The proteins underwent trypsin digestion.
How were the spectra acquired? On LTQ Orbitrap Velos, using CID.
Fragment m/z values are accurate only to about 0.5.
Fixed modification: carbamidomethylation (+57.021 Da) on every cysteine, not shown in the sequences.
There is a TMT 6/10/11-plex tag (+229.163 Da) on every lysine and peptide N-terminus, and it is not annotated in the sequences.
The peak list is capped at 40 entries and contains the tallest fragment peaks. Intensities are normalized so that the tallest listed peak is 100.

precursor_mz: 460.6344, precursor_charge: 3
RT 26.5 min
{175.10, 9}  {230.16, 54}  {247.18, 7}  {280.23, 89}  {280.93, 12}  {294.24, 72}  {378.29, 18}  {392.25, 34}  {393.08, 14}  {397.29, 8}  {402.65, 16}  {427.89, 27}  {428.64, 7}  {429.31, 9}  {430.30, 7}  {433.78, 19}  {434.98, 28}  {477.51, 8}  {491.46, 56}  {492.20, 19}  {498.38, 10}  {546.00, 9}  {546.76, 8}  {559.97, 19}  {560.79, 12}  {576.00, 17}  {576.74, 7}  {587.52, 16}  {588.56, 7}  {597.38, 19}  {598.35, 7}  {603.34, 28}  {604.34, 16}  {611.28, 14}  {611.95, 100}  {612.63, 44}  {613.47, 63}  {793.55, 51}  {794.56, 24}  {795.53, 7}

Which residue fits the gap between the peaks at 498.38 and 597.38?
The gap equals 99.00 and corresponds to valine (V), which has a residue mass of 99.07.

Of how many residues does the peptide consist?
Residue count: 8.

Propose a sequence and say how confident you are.
KPVVVHSR (99%)

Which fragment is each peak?
ion	m/z
b1++	294.24
b5++	491.46
y7+	793.55
b3++	392.25
b7++	603.34
y7+ 13C	794.56
y5+	597.38
b6++	559.97
b1+	587.52
y4+	498.38
y1+	175.10
y7++	397.29
y5+ 13C	598.35
b1+ 13C	588.56

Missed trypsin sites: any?
No.

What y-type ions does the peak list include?
y1, y4, y5 and y7.

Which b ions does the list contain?
b1, b3, b5, b6 and b7.

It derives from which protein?
Large ribosomal subunit protein eL19 domain-containing protein (PCAL00307_LOCUS18394, A0A6S8XEU5), residues 53 to 60.